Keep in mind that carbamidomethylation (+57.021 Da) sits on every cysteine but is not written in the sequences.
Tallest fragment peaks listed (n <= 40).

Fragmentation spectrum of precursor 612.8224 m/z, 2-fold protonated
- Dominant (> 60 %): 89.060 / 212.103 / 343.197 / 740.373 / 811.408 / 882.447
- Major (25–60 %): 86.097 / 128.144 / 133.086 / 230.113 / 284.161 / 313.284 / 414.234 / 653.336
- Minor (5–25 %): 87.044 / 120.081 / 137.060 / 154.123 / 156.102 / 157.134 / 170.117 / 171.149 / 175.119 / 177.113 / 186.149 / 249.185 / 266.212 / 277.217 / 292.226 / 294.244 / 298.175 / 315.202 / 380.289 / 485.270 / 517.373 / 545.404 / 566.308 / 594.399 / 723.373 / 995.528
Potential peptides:
  (carb)-SVLAASSPFFR (99%)
Mods: carbamylation on the N-terminus; Molecular formula: C56H85N15O16; Monoisotopic mass: 1223.6299 Da; Protein match: Zinc finger and BTB domain-containing protein 4 (ZBTB4, Q9P1Z0); Position in protein: 46-56; Neutral mass: 1223.630 Da; Order not shown by the fragments: S1-V2, P8-F10
Peaks accounted for: 86.097 (imm(L/I)) | 120.081 (imm(F)) | 175.119 (y1) | 212.103 (b2-H2O) | 230.113 (b2) | 315.202 (a3) | 343.197 (b3) | 414.234 (b4) | 485.270 (b5) | 566.308 (y4) | 653.336 (y5) | 740.373 (y6) | 811.408 (y7) | 882.447 (y8) | 995.528 (y9)

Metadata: The sample is from Homo sapiens. Recorded for this sample: strain: U2OS; treatment: untreated; time: 0 h; extract: His10-SUMO-2 conjugate purification (denaturing). Proteins were cut into peptides with trypsin. The data were collected using HCD fragmentation.